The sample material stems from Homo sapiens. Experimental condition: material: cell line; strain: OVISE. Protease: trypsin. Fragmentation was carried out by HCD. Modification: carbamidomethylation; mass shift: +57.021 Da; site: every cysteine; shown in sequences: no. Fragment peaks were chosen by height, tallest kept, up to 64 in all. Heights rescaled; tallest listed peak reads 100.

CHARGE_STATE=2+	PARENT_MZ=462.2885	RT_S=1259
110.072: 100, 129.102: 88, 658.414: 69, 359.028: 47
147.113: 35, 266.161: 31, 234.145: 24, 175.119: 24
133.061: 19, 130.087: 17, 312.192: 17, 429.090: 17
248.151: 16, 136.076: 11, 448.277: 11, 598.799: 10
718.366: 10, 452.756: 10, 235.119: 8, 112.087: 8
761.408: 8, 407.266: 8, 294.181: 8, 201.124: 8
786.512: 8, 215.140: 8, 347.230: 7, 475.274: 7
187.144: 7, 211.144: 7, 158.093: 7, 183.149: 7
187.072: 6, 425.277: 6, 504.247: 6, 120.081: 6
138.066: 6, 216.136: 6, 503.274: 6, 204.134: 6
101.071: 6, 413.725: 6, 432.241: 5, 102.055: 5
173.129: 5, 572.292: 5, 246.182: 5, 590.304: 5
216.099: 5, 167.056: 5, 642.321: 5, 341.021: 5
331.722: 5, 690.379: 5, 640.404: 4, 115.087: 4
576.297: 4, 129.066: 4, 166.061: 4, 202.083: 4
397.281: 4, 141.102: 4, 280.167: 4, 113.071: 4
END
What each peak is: 110.072 (imm H); 129.102 (y1-H2O); 130.087 (y1-NH3); 147.113 (y1); 173.129 (int. IS-CO); 183.149 (int. PI-CO); 187.144 (int. IT-CO); 201.124 (int. IS); 211.144 (int. PI); 215.140 (int. IT); 216.136 (y2-H2O); 234.145 (y2); 248.151 (b2-H2O); 266.161 (b2); 294.181 (int. PIT-H2O); 312.192 (int. PIT); 347.230 (y3); 425.277 (int. PITI); 448.277 (y4); 640.404 (y6-H2O); 658.414 (y6); 786.512 (y7)
Sequence: HKPITISK
Confidence: 99%
Elemental formula: C42H74N12O11 | Theoretical neutral mass: 922.5600 Da | Intensity explained: 59% | Backbone bonds with an ion: 6 of 7